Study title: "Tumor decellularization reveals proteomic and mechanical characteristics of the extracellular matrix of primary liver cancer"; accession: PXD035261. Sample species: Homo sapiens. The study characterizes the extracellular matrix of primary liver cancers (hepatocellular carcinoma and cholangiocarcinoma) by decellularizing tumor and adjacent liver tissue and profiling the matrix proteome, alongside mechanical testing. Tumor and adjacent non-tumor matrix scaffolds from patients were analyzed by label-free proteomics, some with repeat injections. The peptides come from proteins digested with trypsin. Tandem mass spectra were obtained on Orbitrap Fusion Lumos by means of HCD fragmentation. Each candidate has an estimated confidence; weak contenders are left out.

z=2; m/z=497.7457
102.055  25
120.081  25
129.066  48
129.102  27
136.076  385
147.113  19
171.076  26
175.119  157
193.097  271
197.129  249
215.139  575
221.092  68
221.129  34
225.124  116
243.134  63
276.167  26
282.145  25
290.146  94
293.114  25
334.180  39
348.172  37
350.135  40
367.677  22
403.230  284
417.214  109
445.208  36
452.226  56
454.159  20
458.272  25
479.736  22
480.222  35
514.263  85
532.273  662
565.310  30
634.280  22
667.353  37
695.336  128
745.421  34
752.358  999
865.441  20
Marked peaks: y(1) = 175.119, y(2) = 290.146, y(3) = 403.230, y(4) = 532.273, y(5) = 695.336, y(5)²⁺ = 348.172, y(6) = 752.358, y(7) = 865.441, b(2) = 243.134, y(4)-H2O = 514.263, y(6)-H2O²⁺ = 367.677, b(2)-H2O = 225.124, b(3)-H2O = 282.145, b(4)-H2O = 445.208, a(1) = 102.055, a(2) = 215.139, int. GY-CO = 193.097, int. GY = 221.092, int. YE = 293.114, int. GYE = 350.135, Imm-Y = 136.076
Match: EIGYELDR
Chance of being right: 0.99
PTMs: none | Error: +0.1 ppm | Bond coverage: 7 of 7 | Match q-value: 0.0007 | Protein match: Fibrillin-1 (FBN1, P35555) | Protein's organism: Homo sapiens | Observed mass: 993.477 Da | Cleavage: one end was not made by the enzyme | Residues whose order the peaks leave open: none